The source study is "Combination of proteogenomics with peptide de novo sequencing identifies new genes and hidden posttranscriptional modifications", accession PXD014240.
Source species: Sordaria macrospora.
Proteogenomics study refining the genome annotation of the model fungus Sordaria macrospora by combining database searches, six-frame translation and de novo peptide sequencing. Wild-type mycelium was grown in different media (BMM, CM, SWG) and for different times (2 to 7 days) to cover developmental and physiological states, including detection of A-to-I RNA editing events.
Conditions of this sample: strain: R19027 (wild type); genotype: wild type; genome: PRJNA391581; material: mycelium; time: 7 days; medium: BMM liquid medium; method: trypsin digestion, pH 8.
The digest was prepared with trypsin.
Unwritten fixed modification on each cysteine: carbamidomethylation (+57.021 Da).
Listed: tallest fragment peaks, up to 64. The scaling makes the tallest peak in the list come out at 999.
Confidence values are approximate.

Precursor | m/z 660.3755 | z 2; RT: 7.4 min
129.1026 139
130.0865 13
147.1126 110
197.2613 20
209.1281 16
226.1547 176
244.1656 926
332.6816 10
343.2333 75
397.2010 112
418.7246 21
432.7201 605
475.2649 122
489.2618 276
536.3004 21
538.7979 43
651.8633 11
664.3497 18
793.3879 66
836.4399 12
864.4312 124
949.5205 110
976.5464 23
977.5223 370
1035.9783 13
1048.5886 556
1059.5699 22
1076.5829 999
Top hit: LREHQEAIVPK
Conf.: 99%
Elemental formula: C58H98N18O17
Calculated mass: 1318.7357 Da
Backbone bonds with an ion: 7 of 10
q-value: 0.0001
Fragment annotation: y1-H2O at 129.1026, y1-NH3 at 130.0865, y1 at 147.1126, y2-H2O at 226.1547, y2 at 244.1656, b5 2+ at 332.6816, y3 at 343.2333, b6 2+ at 397.2010, b7 2+ at 432.7201, b8 2+ at 489.2618, b4 at 536.3004, b9 2+ at 538.7979, precursor-NH3 2+ at 651.8633, b5 at 664.3497, b6 at 793.3879, a7 at 836.4399, b7 at 864.4312, a8 at 949.5205, b8 at 977.5223, a9 at 1048.5886, b9-NH3 at 1059.5699, b9 at 1076.5829